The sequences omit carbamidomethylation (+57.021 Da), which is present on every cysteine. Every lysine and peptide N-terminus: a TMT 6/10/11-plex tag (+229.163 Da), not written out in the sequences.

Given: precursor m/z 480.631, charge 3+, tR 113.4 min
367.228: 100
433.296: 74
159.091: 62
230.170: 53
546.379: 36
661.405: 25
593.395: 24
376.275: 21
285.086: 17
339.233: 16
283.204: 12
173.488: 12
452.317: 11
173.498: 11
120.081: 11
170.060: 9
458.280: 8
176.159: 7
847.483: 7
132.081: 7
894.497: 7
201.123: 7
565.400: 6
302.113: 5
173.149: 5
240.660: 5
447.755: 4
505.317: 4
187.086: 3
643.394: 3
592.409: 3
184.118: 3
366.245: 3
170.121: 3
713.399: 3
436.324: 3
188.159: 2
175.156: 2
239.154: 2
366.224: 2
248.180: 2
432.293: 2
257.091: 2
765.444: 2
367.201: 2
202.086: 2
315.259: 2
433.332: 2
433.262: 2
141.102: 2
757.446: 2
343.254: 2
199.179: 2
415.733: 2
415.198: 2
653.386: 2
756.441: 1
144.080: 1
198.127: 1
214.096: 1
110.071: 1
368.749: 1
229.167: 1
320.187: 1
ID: HLIWDLGK (0.99)
Calculated monoisotopic mass: 1438.8702 Da; Intensity explained: 73%; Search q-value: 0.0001; Residues whose order the peaks leave open: none
Fragment matches: {"110.071": "imm. H", "159.091": "imm. W", "184.118": "b1++", "230.170": "intact tag", "240.660": "b2++", "302.113": "int WD", "339.233": "a1", "367.228": "b1", "376.275": "y1", "415.198": "int IWD", "415.733": "y5-NH3++", "433.296": "y2", "447.755": "b5++", "452.317": "a2", "546.379": "y3", "565.400": "a3", "593.395": "b3", "643.394": "y4-H2O", "661.405": "y4", "847.483": "y5", "894.497": "b5"}

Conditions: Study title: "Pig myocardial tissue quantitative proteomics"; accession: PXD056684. Organism: Sus scrofa domesticus. Experimental condition: strain: Large White; material: myocardial tissue. Enzyme: trypsin. Tandem mass spectra were obtained on Orbitrap Fusion by means of HCD fragmentation.